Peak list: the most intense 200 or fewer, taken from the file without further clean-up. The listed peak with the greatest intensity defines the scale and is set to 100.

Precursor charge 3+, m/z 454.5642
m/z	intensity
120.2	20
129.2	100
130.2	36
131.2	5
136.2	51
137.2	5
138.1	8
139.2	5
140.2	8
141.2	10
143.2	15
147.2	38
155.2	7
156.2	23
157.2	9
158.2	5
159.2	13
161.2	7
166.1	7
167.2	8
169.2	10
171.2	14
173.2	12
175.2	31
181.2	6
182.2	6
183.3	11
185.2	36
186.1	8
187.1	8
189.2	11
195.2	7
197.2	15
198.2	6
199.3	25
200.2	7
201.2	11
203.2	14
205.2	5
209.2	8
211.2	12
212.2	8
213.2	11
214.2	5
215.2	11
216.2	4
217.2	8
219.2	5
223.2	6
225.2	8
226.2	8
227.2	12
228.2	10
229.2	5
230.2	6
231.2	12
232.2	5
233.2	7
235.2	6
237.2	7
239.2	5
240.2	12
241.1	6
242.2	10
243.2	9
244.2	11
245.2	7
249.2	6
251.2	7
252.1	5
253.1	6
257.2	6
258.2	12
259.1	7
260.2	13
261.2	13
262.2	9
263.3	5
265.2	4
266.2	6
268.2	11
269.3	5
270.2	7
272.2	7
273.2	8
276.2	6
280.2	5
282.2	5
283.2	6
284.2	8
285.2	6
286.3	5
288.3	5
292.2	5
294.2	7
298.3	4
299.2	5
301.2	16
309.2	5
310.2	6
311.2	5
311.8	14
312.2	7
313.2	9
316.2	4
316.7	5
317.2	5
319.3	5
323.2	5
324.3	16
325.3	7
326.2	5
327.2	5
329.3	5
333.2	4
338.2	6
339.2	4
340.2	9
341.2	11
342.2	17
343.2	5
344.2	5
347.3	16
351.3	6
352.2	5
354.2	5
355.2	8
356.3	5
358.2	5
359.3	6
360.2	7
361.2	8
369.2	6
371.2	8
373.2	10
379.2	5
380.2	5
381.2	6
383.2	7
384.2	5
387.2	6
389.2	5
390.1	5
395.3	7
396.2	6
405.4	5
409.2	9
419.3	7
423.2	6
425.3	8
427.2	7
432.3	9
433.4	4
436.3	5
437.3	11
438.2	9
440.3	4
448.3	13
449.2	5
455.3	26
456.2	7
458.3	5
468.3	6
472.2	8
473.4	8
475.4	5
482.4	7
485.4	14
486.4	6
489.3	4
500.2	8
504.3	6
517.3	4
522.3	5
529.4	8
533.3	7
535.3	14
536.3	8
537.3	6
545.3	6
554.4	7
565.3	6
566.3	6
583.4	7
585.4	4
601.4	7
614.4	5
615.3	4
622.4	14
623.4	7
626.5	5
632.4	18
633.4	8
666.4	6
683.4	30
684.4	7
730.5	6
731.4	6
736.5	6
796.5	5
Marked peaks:
  147.2 y1+
  260.2 y2+
  347.3 y3+
  448.3 y4+
  535.3 y5+
  632.4 y6+
  231.2 b2+
  344.2 b3+
  472.2 b4+
  601.4 b5+
  301.2 b5++
  129.2 y1-H2O+
  242.2 y2-H2O+
  203.2 a2+
  449.2 y4+ iso1
  633.4 y6+ iso1
Interpretation: DDIKEEPSTSLK
Confidence: confident, 99%
Chemical formula: C57H96N14O24 | Calculated mass: 1360.6722 Da | Precursor mass error: -1.0 ppm | Share of listed intensity explained: 16% | Bonds covered: 10 of 11 | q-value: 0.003 | Protein match: UBX domain-containing protein 4 (408433, A0A7M7TER6) | Neutral mass: 1360.671 Da | Order taken from the database: none

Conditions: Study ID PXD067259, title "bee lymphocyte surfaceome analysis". The origin of the sample is Apis mellifera. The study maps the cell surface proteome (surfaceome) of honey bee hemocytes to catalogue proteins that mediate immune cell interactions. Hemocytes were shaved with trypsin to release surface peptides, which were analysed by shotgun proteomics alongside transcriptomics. The digestion used trypsin. Mass spectrometer: Orbitrap Exploris 240. Fragmentation method: HCD. The fragment scans are low resolution (about ±0.5 m/z).